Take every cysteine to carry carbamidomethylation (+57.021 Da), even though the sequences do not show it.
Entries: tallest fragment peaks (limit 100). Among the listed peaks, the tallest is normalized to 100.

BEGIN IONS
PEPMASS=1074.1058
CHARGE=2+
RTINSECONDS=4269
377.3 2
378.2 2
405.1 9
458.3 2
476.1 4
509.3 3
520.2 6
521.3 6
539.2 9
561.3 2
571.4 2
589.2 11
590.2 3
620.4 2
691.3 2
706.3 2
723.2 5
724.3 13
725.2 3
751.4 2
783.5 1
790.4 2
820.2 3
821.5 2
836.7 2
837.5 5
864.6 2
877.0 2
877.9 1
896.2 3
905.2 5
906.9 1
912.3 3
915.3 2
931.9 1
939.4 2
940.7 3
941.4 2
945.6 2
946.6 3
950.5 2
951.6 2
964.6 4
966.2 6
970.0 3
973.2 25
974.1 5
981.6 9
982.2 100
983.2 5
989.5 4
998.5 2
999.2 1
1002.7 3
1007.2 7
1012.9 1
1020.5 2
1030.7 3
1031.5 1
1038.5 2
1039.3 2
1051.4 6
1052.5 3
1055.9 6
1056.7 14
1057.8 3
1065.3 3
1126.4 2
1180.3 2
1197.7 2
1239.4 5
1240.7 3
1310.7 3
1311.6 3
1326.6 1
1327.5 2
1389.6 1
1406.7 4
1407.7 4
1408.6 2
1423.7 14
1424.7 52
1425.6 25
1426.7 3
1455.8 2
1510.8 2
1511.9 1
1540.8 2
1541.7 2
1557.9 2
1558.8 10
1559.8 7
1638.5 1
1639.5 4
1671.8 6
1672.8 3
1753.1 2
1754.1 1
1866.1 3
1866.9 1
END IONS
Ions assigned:
  476.1 b5
  509.3 y5
  589.2 b6
  590.2 b6 iso1
  724.3 y7
  725.2 y7 iso1
  837.5 y8
  973.2 y18-H2O(2+)
  982.2 y18(2+)
  1038.5 y19(2+)
  1051.4 y10
  1052.5 y10 iso1
  1310.7 b12
  1407.7 y13-NH3
  1408.6 y13-NH3 iso1
  1423.7 b13
  1424.7 y13
  1425.6 y13 iso1
  1510.8 b14
  1511.9 b14 iso1
  1558.8 y14
  1559.8 y14 iso1
  1671.8 y15
  1672.8 y15 iso1
  1866.1 y17
  1866.9 y17 iso1
Top candidate: ALPGHLK[Label:13C(6)]PFETLLSQNQGGK[Label:13C(6)], probability 0.99
PTMs: a heavy SILAC label on K7 and a heavy SILAC label on K20
Chemical formula: C84[13C]12H155N27O28
Calculated monoisotopic mass: 2146.1937 Da
Explained intensity: 58%
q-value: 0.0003
Order not fixed by the main ion series: G4-H5, P8-E10, T11-L12, N16-K20

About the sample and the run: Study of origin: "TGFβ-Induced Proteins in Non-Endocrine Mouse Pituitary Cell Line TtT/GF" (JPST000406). Species: Mus musculus. The digestion used trypsin. The peptides were measured on LTQ Orbitrap. Expect fragment mass errors of up to 0.5 m/z.